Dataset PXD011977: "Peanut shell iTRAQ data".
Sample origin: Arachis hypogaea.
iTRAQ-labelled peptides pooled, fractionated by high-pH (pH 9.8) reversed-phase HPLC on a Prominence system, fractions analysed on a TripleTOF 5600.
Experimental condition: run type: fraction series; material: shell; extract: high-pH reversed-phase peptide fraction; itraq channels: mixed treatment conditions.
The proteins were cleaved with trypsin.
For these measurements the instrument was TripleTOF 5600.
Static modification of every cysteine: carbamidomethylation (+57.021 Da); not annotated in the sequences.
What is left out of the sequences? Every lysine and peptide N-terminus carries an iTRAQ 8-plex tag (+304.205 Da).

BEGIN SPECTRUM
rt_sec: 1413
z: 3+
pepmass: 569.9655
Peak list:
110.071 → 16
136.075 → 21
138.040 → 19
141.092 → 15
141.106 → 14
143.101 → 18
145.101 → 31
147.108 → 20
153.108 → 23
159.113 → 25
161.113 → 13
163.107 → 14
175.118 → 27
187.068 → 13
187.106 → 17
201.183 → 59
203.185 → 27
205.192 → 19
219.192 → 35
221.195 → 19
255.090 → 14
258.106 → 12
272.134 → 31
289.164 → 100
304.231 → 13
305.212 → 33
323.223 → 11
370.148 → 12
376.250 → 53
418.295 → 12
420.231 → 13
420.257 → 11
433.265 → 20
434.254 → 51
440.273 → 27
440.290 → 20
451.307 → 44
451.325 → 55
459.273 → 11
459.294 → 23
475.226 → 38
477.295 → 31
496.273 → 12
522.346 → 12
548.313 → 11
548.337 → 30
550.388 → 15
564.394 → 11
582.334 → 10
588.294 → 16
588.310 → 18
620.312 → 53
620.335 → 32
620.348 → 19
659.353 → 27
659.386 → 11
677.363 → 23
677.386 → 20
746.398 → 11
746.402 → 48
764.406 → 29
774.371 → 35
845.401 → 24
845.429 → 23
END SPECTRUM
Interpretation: ATAESVADAIADNR
Probability correct: 0.99
Modifications: only the fixed ones
Formula: C63[13C]7H118N21[15N]O27
Theoretical neutral mass: 1706.8742 Da
Backbone bonds with an ion: 12 of 13
Order not shown by the fragments: A11-D12
Peak assignments: y1 = 175.118, y2 = 289.164, y4 = 475.226, y5 = 588.310, y6 = 659.353, y7 = 774.371, y8 = 845.401, b1 = 376.250, b2 = 477.295, b3 = 548.337, b4 = 677.386, b5 = 764.406, y2-17 = 272.134, b2-18 = 459.294, b5-18 = 746.398, ADA internal = 258.106, intact tag = 305.212